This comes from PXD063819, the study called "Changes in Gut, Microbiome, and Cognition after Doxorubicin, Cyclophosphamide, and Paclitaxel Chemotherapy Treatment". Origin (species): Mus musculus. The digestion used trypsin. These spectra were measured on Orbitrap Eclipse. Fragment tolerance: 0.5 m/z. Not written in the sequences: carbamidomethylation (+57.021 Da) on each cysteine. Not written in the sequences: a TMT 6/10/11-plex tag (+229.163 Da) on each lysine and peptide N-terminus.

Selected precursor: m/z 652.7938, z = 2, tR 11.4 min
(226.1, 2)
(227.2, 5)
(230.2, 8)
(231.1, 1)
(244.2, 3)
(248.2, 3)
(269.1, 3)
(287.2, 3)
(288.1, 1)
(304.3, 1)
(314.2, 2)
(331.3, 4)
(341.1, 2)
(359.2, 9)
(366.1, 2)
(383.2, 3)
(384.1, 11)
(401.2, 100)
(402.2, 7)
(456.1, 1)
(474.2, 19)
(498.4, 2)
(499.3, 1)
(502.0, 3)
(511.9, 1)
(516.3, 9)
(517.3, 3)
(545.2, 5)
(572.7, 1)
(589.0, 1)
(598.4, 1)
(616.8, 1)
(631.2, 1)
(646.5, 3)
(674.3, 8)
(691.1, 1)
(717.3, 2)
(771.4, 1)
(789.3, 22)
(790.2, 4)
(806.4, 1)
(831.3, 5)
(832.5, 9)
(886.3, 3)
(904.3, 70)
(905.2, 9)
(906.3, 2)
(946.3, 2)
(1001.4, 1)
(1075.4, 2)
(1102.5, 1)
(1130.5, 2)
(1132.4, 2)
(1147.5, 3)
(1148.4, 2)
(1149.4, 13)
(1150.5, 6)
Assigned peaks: 287.2 [y2-NH3], 331.3 [a1], 359.2 [b1], 383.2 [y3-H2O], 384.1 [y3-NH3], 401.2 [y3], 402.2 [y3 iso1], 474.2 [b2], 516.3 [y4], 545.2 [b3], 674.3 [b4], 789.3 [b5], 790.2 [b5 iso1], 831.3 [y7], 886.3 [b6-H2O], 904.3 [b6], 905.2 [b6 iso1], 946.3 [y8], 1001.4 [b7], 1130.5 [b8]
ID: EDAEDDPER
ID confidence: 99%
Chemical formula: C49[13C]4H82N13[15N]O24
Theoretical neutral mass: 1303.5731 Da
Matched intensity: 75%
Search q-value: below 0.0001
Neutral mass: 1303.573 Da